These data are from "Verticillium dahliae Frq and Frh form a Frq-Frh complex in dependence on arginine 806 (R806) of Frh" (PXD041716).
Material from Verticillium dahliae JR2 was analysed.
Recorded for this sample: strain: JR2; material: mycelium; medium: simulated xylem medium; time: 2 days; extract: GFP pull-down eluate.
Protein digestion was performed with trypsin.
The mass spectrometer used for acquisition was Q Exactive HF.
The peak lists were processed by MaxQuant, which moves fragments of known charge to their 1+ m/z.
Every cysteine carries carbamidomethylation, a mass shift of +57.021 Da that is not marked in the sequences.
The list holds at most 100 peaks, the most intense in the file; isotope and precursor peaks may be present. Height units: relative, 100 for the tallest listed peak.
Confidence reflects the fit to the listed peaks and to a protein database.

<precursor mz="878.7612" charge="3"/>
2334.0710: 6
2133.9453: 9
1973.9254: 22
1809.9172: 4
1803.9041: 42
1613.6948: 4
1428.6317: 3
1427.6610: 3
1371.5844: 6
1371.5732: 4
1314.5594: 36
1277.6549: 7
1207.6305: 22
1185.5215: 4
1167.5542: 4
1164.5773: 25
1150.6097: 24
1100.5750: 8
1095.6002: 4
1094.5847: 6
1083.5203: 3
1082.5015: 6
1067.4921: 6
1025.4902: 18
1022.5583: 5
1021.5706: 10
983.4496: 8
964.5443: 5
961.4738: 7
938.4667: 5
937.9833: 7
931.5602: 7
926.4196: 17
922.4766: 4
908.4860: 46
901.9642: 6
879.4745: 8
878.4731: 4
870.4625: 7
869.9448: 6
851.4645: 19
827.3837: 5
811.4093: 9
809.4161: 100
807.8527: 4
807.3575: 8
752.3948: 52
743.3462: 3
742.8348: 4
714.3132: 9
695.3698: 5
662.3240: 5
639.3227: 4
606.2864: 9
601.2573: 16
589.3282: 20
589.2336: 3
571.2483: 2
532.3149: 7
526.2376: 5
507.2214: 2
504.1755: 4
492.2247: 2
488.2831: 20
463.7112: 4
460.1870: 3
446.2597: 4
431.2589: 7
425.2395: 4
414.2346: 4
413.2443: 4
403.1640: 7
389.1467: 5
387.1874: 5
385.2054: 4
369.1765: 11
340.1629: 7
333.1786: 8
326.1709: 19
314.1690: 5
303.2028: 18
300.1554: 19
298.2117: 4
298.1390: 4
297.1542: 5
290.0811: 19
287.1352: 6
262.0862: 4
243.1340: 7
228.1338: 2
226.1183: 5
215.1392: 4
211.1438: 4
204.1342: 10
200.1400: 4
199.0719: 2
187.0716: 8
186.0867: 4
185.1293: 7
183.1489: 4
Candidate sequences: no peptide assigned
Neutral mass: 2633.262 Da